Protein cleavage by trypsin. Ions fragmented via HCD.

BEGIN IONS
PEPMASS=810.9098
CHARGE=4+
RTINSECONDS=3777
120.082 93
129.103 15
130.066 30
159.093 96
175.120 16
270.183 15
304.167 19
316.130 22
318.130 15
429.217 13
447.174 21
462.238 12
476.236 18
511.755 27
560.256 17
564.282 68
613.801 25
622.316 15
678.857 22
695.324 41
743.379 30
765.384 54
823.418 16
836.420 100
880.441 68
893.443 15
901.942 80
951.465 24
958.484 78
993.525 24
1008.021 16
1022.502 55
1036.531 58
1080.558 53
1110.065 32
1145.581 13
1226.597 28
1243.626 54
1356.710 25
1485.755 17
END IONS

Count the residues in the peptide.
Length: 27 residues.

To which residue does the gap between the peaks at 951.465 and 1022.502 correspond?
Subtraction gives 71.037, which matches the residue mass of alanine (A) (71.037).

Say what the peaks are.
y1 +R (175.120) | y2 +E (304.167) | y4 +PY (564.282) | y5 +M (695.324) | y6 +K (823.418) | y7 +G (880.441) | y8 +L (993.525) | y9 +S (1080.558) | y10 +Y (1243.626) | y10^2 (622.316) | y11 +I (1356.710) | y11^2 (678.857) | y12 +E (1485.755) | y12^2 (743.379) | y13^2 +W (836.420) | y14^2 +M (901.942) | y15^2 +L (958.484) | y16^2 +V (1008.021) | y17^2 +G (1036.531) | y18^2 +F (1110.065) | y19^2 +A (1145.581) | b7 (765.384) | b8 +W (951.465) | b8^2 (476.236) | b9 +A (1022.502) | b9^2 (511.755) | b11 +FG (1226.597) | b11^2 (613.801) | internal GVL (270.183) | internal WE (316.130) | internal MW (318.130) | internal WEI (429.217) | internal MWE (447.174) | internal LMWE (560.256) | immonium F (120.082) | immonium W (159.093)

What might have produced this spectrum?
FSSKSDIWAFGVLMWEIYSLGKMPYER, 99%

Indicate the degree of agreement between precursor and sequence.
Referenced to the computed m/z of 810.9029, the error is +8.5 ppm.

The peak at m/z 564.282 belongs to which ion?
What appears at m/z 564.282 is y4, namely the last 4 residues (PYER), charge 1+.

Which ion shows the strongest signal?
m/z 836.420 is y13^2: the last 13 residues (WEIYSLGKMPYER), charge 2+.

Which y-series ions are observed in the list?
y1, y2, y4, y5, y6, y7, y8, y9, y10, y11, y12, y13, y14, y15, y16, y17, y18 and y19.